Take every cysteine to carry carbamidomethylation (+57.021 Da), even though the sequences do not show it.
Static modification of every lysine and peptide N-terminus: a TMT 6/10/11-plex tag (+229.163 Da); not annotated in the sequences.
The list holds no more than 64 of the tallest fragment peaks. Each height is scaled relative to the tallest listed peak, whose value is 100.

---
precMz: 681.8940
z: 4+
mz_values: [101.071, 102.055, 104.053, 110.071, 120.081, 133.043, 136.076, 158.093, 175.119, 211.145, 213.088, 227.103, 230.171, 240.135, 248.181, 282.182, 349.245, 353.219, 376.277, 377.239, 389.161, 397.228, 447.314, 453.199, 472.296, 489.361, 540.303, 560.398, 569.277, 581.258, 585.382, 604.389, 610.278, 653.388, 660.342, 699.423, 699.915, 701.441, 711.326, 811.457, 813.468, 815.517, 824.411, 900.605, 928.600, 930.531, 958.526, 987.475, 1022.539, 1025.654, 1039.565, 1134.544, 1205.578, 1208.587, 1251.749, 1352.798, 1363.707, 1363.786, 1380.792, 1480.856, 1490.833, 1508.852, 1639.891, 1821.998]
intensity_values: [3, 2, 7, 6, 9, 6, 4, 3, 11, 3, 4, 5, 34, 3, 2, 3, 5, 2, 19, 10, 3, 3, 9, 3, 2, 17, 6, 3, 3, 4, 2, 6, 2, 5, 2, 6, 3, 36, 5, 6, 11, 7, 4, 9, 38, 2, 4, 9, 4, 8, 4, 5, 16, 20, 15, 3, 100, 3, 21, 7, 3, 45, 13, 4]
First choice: NKNLPPEEQMISALPDIK (prob. 0.99)
Monoisotopic mass: 2723.5500 Da
Precursor error: -1.1 ppm
Bonds covered: 11 of 17
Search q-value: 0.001
Protein: Protein phosphatase 1G (PPM1G, O15355)
Protein positions: 408-425
Ion assignments:
ion	m/z
b9	1508.85
b4	928.60
y4	701.44
tag ion	230.17
b8	1380.79
y1	376.28
y2	489.36
b7	1251.75
b10	1639.89
a4	900.61
b5	1025.65
b3	815.52
a9	1480.86
immonium M	104.05
y3	604.39
b12-H2O	1822.00
internal PPEEQ	581.26
immonium Q	101.07
internal ALP	282.18
b9-H2O	1490.83
a8	1352.80
internal PPEE	453.20
immonium E	102.06

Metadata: The sample was sourced from Homo sapiens. Conditions of this sample: strain: iPSC line with NKX2-1 GFP and SFTPC tdTomato reporters; material: iPSC-derived alveolar epithelial type 2 cells; genotype: doxycycline-inducible KRAS G12D in AAVS1; extract: whole proteome; tmt mix: doxycycline vs vehicle. Digestion of the proteins employed trypsin. MS used: Q Exactive HF-X. Processing: isotope clusters collapsed and converted to charge 1; other peaks left as measured.